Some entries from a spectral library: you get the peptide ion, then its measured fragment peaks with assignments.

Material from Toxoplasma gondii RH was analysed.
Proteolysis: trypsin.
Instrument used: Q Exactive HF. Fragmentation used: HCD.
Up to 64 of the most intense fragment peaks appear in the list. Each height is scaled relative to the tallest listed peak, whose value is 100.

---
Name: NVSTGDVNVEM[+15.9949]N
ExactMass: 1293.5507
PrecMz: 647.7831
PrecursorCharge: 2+
masses: [101.0714, 102.0556, 110.0721, 120.0813, 127.0873, 129.1026, 133.0611, 136.0762, 141.1022, 143.1181, 147.1124, 158.0927, 167.0819, 169.0972, 171.0398, 171.1126, 175.1191, 183.1124, 186.1238, 187.1076, 188.0666, 189.0870, 195.0758, 197.0918, 200.1398, 213.0864, 214.1189, 216.0981, 228.1349, 230.1135, 259.0748, 262.0856, 263.0692, 277.0853, 280.0962, 283.1400, 301.1500, 327.1305, 343.1617, 361.1359, 384.1854, 391.1263, 409.1350, 432.2068, 442.1932, 460.2040, 470.1893, 490.1966, 538.2300, 556.2386, 557.2214, 574.2466, 637.2910, 638.2835, 656.2900, 673.3190, 694.3509, 736.3592, 787.3560, 840.4604, 849.4368, 950.4844, 992.4150, 1067.5781]
heights: [5, 11, 13, 10, 9, 24, 39, 11, 14, 8, 6, 6, 4, 20, 4, 7, 8, 4, 100, 4, 6, 4, 7, 5, 28, 5, 48, 19, 10, 4, 21, 5, 5, 11, 43, 6, 6, 8, 4, 9, 4, 10, 7, 5, 5, 4, 6, 4, 4, 5, 8, 11, 5, 5, 4, 8, 4, 11, 6, 8, 5, 4, 4, 5]
label: [null, "imm. E", null, null, null, null, "y1", null, null, null, null, null, null, "VS-H2O internal", null, null, null, null, "a2", "VS internal", null, "ST internal", null, "b2-NH3", null, null, "b2", "y2-CH4SO", null, null, "EM[+15.9949]-H2O internal", "y2-H2O", "y2-NH3", "EM[+15.9949] internal", "y2", "b3-H2O", "b3", null, "NVE internal", "STGD internal", "b4-H2O", "y3-H2O", "y3", null, "b5-NH3", null, null, "y4-H2O", null, "b6-H2O", "b6-NH3", "b6", null, null, "b7-NH3", "b7", null, null, "b8", null, null, null, null, null]
Probability: 0.99